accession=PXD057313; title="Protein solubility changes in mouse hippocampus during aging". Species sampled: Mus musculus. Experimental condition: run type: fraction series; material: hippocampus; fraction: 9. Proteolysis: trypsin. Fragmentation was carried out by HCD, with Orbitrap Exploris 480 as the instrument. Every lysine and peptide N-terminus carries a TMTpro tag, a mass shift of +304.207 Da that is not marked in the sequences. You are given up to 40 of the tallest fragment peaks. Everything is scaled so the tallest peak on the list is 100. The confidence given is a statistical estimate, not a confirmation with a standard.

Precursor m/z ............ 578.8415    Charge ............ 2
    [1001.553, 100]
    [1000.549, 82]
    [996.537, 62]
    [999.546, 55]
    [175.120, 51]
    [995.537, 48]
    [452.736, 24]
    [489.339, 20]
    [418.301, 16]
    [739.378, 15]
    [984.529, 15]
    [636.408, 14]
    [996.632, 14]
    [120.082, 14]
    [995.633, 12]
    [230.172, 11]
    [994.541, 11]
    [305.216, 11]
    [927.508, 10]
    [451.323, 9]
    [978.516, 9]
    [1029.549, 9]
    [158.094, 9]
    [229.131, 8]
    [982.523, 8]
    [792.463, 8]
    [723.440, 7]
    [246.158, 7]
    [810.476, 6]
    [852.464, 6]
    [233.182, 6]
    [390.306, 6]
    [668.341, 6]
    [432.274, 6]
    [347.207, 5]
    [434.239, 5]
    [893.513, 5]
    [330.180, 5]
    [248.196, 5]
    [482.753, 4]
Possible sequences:
- LAFSSTAR (very strong)
Modified residues: only the fixed ones; Molecular formula: C45[13C]7H86N12[15N]2O15; Precursor error: +9.7 ppm; Bond coverage: 7 of 7; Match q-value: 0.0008; Protein's organism: Mus musculus; Neutral mass: 1155.668 Da; Order taken from the database: none
Interpreted peaks: 175.120 = y(1), 489.339 = b(2), 418.301 = b(1), 739.378 = y(7), 636.408 = b(3), 120.082 = immonium F, 305.216 = cleaved tag, 158.094 = y(1)-NH3, 229.131 = y(2)-NH3, 792.463 = b(5)-H2O, 723.440 = b(4), 246.158 = y(2), 810.476 = b(5), 390.306 = a(1), 668.341 = y(6), 347.207 = y(3), 434.239 = y(4), 893.513 = b(6)-H2O, 330.180 = y(3)-NH3